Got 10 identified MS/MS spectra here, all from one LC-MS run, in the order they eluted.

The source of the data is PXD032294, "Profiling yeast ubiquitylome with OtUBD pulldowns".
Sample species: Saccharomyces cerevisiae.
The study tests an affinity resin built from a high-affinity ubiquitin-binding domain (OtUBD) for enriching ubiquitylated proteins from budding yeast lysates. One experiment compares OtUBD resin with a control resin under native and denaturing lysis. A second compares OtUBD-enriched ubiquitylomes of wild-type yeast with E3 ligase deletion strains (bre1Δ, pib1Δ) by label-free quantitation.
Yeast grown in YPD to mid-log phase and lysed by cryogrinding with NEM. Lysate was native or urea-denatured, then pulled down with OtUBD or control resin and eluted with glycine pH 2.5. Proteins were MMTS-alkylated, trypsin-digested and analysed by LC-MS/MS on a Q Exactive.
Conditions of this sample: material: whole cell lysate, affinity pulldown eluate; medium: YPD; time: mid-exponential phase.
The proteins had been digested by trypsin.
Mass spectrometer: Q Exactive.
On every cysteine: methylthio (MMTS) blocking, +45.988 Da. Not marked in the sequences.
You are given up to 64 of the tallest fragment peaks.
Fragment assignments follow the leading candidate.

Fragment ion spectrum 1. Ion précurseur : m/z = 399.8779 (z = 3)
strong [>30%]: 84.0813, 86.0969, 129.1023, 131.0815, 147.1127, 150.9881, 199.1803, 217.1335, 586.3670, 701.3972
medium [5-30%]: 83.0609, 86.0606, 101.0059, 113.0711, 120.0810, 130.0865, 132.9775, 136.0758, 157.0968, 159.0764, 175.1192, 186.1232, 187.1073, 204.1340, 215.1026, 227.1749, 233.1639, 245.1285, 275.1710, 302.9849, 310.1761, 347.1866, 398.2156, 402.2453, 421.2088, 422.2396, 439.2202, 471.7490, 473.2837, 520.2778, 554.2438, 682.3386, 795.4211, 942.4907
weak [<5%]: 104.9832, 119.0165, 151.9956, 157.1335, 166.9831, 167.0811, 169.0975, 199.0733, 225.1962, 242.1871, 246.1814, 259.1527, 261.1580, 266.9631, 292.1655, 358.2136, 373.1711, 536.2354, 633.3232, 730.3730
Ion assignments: {"147.1127": "y1", "310.1761": "y2", "439.2202": "y3", "554.2438": "y4", "682.3386": "y5", "795.4211": "y6", "398.2156": "y6^2", "942.4907": "y7", "471.7490": "y7^2", "520.2778": "y8^2", "347.1866": "y8^3", "159.0764": "b2", "129.1023": "y1-H2O", "130.0865": "y1-NH3", "292.1655": "y2-H2O", "421.2088": "y3-H2O", "536.2354": "y4-H2O", "131.0815": "a2", "358.2136": "int PFL", "373.1711": "int KDE", "730.3730": "int PFLKDE", "84.0813": "immonium K-NH3", "86.0969": "immonium L/I", "120.0810": "immonium F", "136.0758": "immonium Y"}
Likeliest peptide: ASPFLKDEYK
Reliability: 0.99
Other possibilities: none close
Modifications: none
Apparently also in the isolation window: VDLALNR, 2+, precursor 400.74. Ions: y1 175.1192, b2 215.1026, y3 402.2453, y4 473.2837, y5 586.3670, y6 701.3972

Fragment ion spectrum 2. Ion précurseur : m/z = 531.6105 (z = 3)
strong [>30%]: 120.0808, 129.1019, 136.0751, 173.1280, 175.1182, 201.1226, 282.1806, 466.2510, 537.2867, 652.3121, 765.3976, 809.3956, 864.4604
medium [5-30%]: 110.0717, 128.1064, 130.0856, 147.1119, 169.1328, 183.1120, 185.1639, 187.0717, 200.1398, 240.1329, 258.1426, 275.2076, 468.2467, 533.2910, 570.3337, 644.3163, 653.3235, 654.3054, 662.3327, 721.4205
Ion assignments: {"147.1119": "y1", "275.2076": "y2", "533.2910": "y4", "662.3327": "y5", "809.3956": "y6", "466.2510": "b8^2", "129.1019": "y1-H2O", "130.0856": "y1-NH3", "258.1426": "y4-H2O^2", "644.3163": "y5-H2O", "240.1329": "b2-NH3", "120.0808": "b2-H2O^2", "468.2467": "b4-NH3", "653.3235": "b6-H2O", "654.3054": "b6-NH3"}
Likeliest peptide: QKEVDALFEEEKK
Reliability: 0.90
Other possibilities: none close
Modifications: none

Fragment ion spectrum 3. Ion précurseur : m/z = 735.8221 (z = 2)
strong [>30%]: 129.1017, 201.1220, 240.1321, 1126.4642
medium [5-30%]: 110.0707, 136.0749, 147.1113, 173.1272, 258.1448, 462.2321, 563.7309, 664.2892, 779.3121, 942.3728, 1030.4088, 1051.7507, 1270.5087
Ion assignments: {"147.1113": "y1", "462.2321": "y3", "664.2892": "y5", "779.3121": "y6", "942.3728": "y7", "1126.4642": "y9", "563.7309": "y9^2", "1270.5087": "y11", "201.1220": "b2", "258.1448": "b3", "129.1017": "y1-H2O", "240.1321": "b3-H2O", "173.1272": "a2", "136.0749": "immonium Y"}
Likeliest peptide: LSGSPSYDSDWEK
Reliability: 0.99
Other possibilities: none close
Modifications: none

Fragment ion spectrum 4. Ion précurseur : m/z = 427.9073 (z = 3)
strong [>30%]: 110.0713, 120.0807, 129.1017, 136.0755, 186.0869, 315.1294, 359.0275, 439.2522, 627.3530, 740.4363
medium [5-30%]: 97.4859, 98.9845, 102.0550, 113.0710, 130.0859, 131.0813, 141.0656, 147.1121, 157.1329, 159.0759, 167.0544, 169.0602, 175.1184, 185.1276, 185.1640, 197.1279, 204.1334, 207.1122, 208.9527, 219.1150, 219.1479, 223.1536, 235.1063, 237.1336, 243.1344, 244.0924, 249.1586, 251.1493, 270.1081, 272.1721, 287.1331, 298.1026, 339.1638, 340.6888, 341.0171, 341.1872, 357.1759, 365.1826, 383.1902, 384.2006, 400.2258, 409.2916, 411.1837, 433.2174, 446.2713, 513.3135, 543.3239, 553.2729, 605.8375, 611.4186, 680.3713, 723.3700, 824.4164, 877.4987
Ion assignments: {"175.1184": "y1", "272.1721": "y2", "400.2258": "y3", "513.3135": "y4", "627.3530": "y5", "740.4363": "y6", "877.4987": "y7", "439.2522": "y7^2", "605.8375": "y10^2", "159.0759": "b2", "141.0656": "b2-H2O", "131.0813": "a2", "384.2006": "int FVH", "110.0713": "immonium H", "120.0807": "immonium F"}
Likeliest peptide: ASFVHLNIQPR
Reliability: 0.99
Other possibilities: none close
Modifications: none

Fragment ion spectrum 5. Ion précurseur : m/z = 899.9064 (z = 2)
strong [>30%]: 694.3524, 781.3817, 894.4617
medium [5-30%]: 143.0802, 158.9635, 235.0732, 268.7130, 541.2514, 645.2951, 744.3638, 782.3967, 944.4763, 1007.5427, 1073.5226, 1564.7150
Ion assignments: {"645.2951": "y5", "744.3638": "y6", "944.4763": "y8", "1073.5226": "y9", "1564.7150": "y13", "235.0732": "b2"}
Likeliest peptide: SM(ox)FTNEESIVSYYGR
Reliability: 0.90
Other possibilities: none close
Modifications: oxidation on M2

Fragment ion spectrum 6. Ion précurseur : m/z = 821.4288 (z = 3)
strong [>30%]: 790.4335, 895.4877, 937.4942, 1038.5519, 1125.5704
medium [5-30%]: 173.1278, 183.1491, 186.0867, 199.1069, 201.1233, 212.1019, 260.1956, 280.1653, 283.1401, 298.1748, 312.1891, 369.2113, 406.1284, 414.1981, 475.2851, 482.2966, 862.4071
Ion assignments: {"260.1956": "y2", "475.2851": "y4", "790.4335": "y7", "937.4942": "y8", "1038.5519": "y9", "1125.5704": "y10", "312.1891": "b3", "482.2966": "b5", "895.4877": "b9", "183.1491": "a2", "173.1278": "int TV-CO", "186.0867": "int GQ", "199.1069": "int PT", "201.1233": "int TV", "280.1653": "int PTV-H2O", "298.1748": "int PTV", "369.2113": "int PTVA", "414.1981": "int PTTN"}
Likeliest peptide: IPTVAPTTNVGTGQSTFSIDNTIK
Reliability: 0.90
Other possibilities: none close
Modifications: none

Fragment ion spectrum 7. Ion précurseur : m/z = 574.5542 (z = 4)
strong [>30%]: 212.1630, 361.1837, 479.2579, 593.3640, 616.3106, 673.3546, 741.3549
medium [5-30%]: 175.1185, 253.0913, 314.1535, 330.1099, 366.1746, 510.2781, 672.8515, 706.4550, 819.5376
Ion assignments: {"175.1185": "y1", "361.1837": "y3", "616.3106": "y10^2", "672.8515": "y11^2", "253.0913": "b2", "366.1746": "b3", "479.2579": "b4", "741.3549": "b6"}
Likeliest peptide: HDIIFDPLLQFRPNLDGER
Reliability: 0.90
Other possibilities: none close
Modifications: none

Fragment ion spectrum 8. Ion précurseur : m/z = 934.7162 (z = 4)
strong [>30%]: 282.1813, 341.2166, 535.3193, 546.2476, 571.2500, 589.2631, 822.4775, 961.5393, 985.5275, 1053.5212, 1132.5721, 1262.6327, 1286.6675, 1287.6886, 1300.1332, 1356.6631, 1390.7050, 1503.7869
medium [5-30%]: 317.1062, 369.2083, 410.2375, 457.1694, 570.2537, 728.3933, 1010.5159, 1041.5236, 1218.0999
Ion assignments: {"535.3193": "y4", "961.5393": "y8", "1262.6327": "y10", "1390.7050": "y11", "1503.7869": "y12", "1053.5212": "y17^2", "1218.0999": "y20^2", "317.1062": "b3", "282.1813": "int PAI", "369.2083": "int SPAI", "410.2375": "int PAIQ"}
Likeliest peptide: NDSPAIQEGLLYSELSEEEKIQWDLANQPYKK
Reliability: 0.90
Other possibilities: none close
Modifications: none

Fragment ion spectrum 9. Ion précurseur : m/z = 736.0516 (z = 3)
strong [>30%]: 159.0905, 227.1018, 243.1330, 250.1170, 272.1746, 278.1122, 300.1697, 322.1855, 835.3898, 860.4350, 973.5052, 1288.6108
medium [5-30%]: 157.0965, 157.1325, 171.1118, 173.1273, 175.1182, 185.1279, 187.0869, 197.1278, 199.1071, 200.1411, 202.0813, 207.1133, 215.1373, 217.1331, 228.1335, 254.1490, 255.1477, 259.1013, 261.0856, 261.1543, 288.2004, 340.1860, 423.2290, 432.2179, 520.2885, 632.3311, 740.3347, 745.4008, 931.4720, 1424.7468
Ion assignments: {"175.1182": "y1", "322.1855": "y2", "835.3898": "y7", "1288.6108": "y11", "300.1697": "b2", "272.1746": "a2", "197.1278": "int VP", "199.1071": "int PE-CO", "227.1018": "int PE", "228.1335": "int NI", "520.2885": "int PFKF", "159.0905": "immonium W"}
Likeliest peptide: WLVPFKFPENIPSDVDFR
Reliability: 0.90
Other possibilities: none close
Modifications: none

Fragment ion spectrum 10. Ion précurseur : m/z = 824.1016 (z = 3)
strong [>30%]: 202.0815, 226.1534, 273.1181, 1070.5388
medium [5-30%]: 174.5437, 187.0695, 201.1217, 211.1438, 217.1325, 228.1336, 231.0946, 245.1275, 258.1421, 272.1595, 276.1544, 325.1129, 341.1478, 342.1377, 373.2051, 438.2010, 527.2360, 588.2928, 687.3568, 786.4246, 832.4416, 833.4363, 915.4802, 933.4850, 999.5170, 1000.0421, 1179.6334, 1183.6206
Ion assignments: {"276.1544": "y2", "373.2051": "y6^2", "832.4416": "y7", "933.4850": "y8", "1070.5388": "y9", "1183.6206": "y10", "999.5170": "y18^2", "202.0815": "b2", "273.1181": "b3", "258.1421": "y2-H2O", "915.4802": "y8-H2O", "342.1377": "b4-H2O", "527.2360": "b6-NH3", "245.1275": "a3", "201.1217": "int SL", "228.1336": "int NI", "272.1595": "int ASL"}
Likeliest peptide: SNASLAVMLASEILHTSNILEEK
Reliability: 0.90
Other possibilities: none close
Modifications: none